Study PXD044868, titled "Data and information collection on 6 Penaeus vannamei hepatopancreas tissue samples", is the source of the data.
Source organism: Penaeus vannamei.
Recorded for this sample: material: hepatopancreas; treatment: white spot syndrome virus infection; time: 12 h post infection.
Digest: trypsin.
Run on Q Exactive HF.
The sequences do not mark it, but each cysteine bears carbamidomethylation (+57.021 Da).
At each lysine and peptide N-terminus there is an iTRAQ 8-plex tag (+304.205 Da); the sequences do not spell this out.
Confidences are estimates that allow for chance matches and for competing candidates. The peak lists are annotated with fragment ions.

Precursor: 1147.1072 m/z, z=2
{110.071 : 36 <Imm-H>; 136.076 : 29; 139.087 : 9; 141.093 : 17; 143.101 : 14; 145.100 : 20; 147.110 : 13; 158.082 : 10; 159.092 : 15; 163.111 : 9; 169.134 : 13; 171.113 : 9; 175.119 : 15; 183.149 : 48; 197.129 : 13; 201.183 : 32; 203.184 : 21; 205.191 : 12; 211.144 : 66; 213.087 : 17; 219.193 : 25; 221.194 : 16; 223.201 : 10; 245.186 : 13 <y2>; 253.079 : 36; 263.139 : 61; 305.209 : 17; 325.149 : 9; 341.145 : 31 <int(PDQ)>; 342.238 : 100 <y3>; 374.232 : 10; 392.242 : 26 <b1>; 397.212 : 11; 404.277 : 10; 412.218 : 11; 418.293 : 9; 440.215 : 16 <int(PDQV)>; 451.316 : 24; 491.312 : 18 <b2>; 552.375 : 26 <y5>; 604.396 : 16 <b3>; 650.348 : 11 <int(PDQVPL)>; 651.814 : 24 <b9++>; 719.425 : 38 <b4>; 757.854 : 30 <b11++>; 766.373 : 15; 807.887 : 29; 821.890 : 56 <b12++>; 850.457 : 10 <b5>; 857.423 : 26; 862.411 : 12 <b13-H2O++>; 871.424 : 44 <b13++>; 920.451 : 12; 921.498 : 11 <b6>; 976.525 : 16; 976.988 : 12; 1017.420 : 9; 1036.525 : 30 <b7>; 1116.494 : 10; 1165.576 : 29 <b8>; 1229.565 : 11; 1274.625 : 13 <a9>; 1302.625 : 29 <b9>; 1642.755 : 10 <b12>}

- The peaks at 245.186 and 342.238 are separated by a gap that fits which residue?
  Observed difference: 97.052. Matching residue: proline (P). Residue mass: 97.053.

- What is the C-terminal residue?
  Leucine or isoleucine (L/I).

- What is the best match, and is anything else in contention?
  SVIDMADEHPDQVPLPLL
Conf.: 99%
Alternative assignments: none

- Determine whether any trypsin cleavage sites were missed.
  No.

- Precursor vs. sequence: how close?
  Since the calculated m/z is 1147.1062, the error works out to +0.9 ppm.

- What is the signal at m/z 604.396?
  m/z 604.396 represents b3, namely the first 3 residues (SVI), charge 1+.

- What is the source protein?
  Aspartyl/asparaginy/proline hydroxylase domain-containing protein (C7M84_010873, A0A423T303), residues 65 to 82.